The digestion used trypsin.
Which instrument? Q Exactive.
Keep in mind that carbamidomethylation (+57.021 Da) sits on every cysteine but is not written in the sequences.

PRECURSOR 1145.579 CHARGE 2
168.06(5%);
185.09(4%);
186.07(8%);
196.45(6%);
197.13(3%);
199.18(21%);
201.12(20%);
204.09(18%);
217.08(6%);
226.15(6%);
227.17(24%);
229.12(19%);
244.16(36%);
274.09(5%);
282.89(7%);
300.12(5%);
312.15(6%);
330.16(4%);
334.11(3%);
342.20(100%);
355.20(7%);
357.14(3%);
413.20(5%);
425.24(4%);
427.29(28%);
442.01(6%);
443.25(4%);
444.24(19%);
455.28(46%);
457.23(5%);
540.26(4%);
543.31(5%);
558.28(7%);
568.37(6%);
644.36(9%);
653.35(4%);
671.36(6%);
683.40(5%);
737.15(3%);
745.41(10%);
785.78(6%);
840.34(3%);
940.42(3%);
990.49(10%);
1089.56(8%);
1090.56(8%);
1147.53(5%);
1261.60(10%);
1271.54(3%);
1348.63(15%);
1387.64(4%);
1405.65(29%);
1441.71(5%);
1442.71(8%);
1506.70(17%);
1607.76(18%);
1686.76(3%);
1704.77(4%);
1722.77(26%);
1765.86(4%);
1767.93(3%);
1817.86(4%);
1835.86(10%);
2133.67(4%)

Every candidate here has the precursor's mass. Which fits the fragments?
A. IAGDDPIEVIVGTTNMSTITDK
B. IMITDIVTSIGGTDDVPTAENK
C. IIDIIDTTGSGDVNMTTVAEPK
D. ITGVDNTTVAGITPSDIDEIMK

Option C. In terms of matched b and y ions, the counts are 0 for A, 0 for B, 19 for C and 0 for D.

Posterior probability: 0.99
Peak assignments:
m/z 244.16: y2
m/z 444.24: y4
m/z 543.31: y5
m/z 644.36: y6
m/z 745.41: y7
m/z 990.49: y9
m/z 1089.56: y10
m/z 1261.60: y12
m/z 1348.63: y13
m/z 1405.65: y14
m/z 1506.70: y15
m/z 1607.76: y16
m/z 1722.77: y17
m/z 1835.86: y18
m/z 227.17: b2
m/z 342.20: b3
m/z 455.28: b4
m/z 568.37: b5
m/z 683.40: b6
m/z 226.15: y2-H2O
m/z 355.20: y3-H2O
m/z 1387.64: y14-H2O
m/z 1704.77: y17-H2O
m/z 1817.86: y18-H2O
m/z 199.18: a2
m/z 427.29: a4
m/z 201.12: int TV
m/z 217.08: int DT
m/z 229.12: int ID
m/z 312.15: int IDT-H2O
m/z 330.16: int IDT
m/z 443.25: int IIDT
m/z 457.23: int DIID
m/z 1090.56: y10 M+1